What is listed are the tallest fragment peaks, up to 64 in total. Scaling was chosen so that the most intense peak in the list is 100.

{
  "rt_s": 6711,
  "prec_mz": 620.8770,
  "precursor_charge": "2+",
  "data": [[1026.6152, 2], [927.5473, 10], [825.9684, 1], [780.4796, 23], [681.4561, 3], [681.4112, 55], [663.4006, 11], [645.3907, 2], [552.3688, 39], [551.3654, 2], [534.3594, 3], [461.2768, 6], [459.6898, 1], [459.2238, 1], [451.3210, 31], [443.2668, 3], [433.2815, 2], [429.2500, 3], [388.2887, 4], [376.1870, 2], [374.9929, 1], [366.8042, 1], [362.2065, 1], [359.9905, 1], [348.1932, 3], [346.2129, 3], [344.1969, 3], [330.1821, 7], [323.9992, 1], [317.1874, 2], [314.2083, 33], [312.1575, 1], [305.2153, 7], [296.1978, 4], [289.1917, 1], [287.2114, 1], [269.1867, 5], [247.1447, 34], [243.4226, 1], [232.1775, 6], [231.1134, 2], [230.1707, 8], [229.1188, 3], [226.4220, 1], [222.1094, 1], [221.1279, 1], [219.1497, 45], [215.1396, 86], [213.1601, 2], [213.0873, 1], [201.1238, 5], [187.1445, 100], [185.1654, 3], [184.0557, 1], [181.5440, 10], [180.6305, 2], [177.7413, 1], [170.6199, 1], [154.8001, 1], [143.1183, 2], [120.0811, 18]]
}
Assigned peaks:
| m/z | ion |
|---|---|
| 451.32 | y1+ |
| 552.37 | y2+ |
| 681.41 | y3+ |
| 780.48 | y4+ |
| 927.55 | y5+ |
| 1026.62 | y6+ |
| 215.14 | b2+ |
| 314.21 | b3+ |
| 461.28 | b4+ |
| 534.36 | y2-H2O+ |
| 663.40 | y3-H2O+ |
| 296.20 | b3-H2O+ |
| 443.27 | b4-H2O+ |
| 187.14 | a2+ |
| 433.28 | a4+ |
| 185.17 | internal LV-CO |
| 201.12 | internal VE-CO |
| 213.16 | internal LV |
| 219.15 | internal VF-CO |
| 229.12 | internal VE |
| 247.14 | internal VF |
| 346.21 | internal VFV |
| 376.19 | internal FVE |
| 120.08 | Imm-F |
| 305.22 | cleaved tag |
Match: TLVFVETK[+304.2071], probability 0.95
Modifications: a TMTpro tag on K8
Molecular formula: C52[13C]7H98N10[15N]2O16
Explained intensity: 86%
Order not shown by the fragments: T1-L2

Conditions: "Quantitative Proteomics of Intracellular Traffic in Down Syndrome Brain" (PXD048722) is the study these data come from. Species: Mus musculus. Sample conditions: strain: Ts65Dn x B6C3F1 offspring; material: cerebral cortex synaptic fraction; extract: Triton-insoluble synaptic fraction. Cleavage enzyme: trypsin. The instrument in this experiment was Orbitrap Fusion.